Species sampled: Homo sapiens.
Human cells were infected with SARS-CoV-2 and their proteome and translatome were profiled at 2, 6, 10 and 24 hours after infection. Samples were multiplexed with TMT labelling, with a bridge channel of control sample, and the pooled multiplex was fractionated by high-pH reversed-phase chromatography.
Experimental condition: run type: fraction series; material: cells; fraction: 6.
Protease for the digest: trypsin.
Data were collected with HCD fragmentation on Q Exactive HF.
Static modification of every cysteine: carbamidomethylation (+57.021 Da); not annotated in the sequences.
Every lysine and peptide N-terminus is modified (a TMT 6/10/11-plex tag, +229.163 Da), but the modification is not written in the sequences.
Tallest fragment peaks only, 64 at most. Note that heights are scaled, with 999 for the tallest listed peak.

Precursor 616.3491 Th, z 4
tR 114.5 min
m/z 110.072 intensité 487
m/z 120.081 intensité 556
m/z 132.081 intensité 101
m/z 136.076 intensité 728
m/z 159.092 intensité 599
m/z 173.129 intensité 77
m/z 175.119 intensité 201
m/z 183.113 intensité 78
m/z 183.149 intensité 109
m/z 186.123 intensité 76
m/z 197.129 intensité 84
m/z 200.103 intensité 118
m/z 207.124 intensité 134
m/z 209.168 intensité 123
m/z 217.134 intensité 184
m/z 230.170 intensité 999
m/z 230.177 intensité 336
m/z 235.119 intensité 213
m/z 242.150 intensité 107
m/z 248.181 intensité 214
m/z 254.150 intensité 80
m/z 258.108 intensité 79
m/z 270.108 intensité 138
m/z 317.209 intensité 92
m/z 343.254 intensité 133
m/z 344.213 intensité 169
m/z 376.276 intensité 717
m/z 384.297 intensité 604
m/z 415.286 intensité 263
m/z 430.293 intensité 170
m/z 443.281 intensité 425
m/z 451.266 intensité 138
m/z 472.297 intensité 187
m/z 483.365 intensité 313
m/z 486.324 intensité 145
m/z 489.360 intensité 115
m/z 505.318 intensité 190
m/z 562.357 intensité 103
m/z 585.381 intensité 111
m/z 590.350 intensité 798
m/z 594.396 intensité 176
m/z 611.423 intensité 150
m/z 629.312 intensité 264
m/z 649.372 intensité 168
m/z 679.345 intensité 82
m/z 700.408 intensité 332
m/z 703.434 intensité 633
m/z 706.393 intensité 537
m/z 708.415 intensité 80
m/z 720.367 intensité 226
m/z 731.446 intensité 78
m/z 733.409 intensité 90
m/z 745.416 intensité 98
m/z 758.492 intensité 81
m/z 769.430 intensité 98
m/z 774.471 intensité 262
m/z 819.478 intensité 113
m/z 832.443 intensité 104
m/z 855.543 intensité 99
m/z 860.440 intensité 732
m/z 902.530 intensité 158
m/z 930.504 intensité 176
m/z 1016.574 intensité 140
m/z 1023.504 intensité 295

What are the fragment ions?
| m/z | ion |
|---|---|
| 120.08 | imm F |
| 230.17 | intact tag |
| 344.21 | b1 |
| 376.28 | y1 |
| 415.29 | a2 |
| 443.28 | b2 |
| 505.32 | y2 |
| 562.36 | a3 |
| 590.35 | b3 |
| 649.37 | y4 |
| 703.43 | b4 |
| 706.39 | y5 |
| 774.47 | b5 |
| 819.48 | y6 |
| 902.53 | b6 |
| 930.50 | y7-H2O |
| 1016.57 | b7 |

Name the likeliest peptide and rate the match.
1. NVFIAQNVASLQELGGSEK - secure, 99%

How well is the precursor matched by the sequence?
Taking 616.3468 as the calculated m/z, the error equals +3.7 ppm.

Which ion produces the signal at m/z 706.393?
The ion at m/z 706.393 is y5, corresponding to the last 5 residues (GGSEK), charge 1+.